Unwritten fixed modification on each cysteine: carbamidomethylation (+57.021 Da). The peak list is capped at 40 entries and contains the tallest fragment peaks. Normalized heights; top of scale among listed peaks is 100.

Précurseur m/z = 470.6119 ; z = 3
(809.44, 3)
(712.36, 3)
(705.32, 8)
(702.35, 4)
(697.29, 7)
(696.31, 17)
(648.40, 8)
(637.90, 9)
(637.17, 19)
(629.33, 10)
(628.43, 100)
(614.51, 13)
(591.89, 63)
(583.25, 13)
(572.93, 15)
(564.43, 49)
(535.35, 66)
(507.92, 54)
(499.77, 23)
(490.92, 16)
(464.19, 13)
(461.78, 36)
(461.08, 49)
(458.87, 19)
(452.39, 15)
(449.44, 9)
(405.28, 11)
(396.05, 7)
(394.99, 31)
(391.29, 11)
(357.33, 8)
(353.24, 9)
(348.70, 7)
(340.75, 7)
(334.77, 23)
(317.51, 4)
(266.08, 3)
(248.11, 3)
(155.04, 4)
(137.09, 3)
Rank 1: R(+10.01)VEPLR(+10.01)NELQK(+8.01) (98%)
Modified residues: a heavy SILAC label on R1, a heavy SILAC label on R6 and a heavy SILAC label on K11 | Molecular formula: C41[13C]18H104N10[15N]10O18 | Calculated mass: 1408.8145 Da | Precursor mass error: -0.4 ppm | Cleavages seen: 4 of 10 | Taxon: Homo sapiens
Peak annotations: 137.09 [y1-H2O]; 155.04 [y1]; 248.11 [b2-H2O]; 464.19 [a4]; 507.92 [b8++]; 564.43 [b9++]; 572.93 [y9++]; 628.43 [b10++]

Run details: The sample comes from Homo sapiens. The sample: strain: 293T; material: cell lysate; extract: streptavidin affinity purification. Digestion: trypsin. What were the spectra measured on? LTQ Orbitrap Velos. Fragment masses are of low resolution, good to about 0.5 m/z.